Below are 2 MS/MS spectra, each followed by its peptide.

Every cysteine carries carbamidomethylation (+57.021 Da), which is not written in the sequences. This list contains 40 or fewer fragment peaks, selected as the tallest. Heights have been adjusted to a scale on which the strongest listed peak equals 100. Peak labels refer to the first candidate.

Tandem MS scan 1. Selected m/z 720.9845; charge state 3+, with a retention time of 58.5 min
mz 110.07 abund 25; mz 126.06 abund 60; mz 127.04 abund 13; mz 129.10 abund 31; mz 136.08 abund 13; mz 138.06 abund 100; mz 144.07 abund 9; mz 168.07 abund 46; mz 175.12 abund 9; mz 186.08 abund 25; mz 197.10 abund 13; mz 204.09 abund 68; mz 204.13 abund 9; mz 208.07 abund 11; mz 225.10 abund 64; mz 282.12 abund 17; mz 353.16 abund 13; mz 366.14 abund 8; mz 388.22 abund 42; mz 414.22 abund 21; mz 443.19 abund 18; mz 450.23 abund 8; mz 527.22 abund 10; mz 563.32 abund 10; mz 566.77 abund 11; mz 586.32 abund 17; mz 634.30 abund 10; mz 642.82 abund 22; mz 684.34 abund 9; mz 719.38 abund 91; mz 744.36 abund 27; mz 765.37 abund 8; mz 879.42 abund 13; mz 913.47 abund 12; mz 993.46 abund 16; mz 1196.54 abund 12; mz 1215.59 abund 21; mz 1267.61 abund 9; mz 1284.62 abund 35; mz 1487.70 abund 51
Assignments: y1 at 175.12 | y4 at 450.23 | y5 at 563.32 | y7 at 765.37 | y8 at 879.42 | y9 at 993.46 | ox HexNAc fragment at 138.06 | ox HexNAc fragment at 144.07 | ox HexNAc-2H2O at 168.07 | ox HexNAc-H2O at 186.08 | ox HexNAc at 204.09 | ox HexHexNAc at 366.14 | Y0 2+ at 642.82 | Y1 2+ at 744.36 | Y0 at 1284.62 | Y1 at 1487.70 | imm Y at 136.08
Top hit: YKN(HexNAc2Hex2Fuc1)NSDISSTR (prob. 0.90)
Mass error: -0.6 ppm

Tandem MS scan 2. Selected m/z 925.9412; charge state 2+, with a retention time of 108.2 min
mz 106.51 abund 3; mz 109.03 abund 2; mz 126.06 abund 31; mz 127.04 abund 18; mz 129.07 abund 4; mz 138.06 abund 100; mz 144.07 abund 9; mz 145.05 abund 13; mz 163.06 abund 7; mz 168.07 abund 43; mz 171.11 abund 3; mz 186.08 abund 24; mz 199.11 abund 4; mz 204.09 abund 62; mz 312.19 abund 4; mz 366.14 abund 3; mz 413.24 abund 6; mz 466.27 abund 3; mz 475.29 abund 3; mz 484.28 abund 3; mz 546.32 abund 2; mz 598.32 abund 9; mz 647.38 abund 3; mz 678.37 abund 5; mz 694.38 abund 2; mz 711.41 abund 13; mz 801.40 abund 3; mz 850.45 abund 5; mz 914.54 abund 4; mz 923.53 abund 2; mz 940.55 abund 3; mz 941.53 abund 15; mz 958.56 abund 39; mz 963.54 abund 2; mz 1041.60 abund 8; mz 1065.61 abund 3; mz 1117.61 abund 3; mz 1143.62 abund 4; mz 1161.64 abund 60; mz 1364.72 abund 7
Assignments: y4 at 475.29 | y5 at 546.32 | y6 at 647.38 | b2 at 199.11 | b3 at 312.19 | b4 at 413.24 | b5 at 484.28 | b6 at 598.32 | b7 at 711.41 | b5-H2O at 466.27 | b7-NH3 at 694.38 | a2 at 171.11 | ox HexNAc fragment at 138.06 | ox HexNAc fragment at 144.07 | ox HexNAc-2H2O at 168.07 | ox HexNAc-H2O at 186.08 | ox HexNAc at 204.09 | ox HexHexNAc at 366.14 | Y0 at 958.56 | Y1 at 1161.64 | Y2 at 1364.72
Top hit: TPLTAN(HexNAc2Hex3)ITK (prob. 0.90)
Mass error: +0.6 ppm

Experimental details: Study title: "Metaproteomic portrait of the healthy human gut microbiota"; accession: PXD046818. Re-analysis of ten public label-free fecal metaproteomics datasets from healthy adults across several countries, aiming to define core and variable gut microbial functions and taxon contributions to metabolic pathways. Results are rank-based or averaged across datasets because preparation and analytical methods differ. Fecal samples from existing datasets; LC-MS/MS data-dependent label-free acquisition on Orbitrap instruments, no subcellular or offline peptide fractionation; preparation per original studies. The sample: organism: human gut metagenome; material: feces; clinical group: healthy. Peptides were produced with trypsin as the protease. Mass spectrometer orbitrap, fragmentation HCD.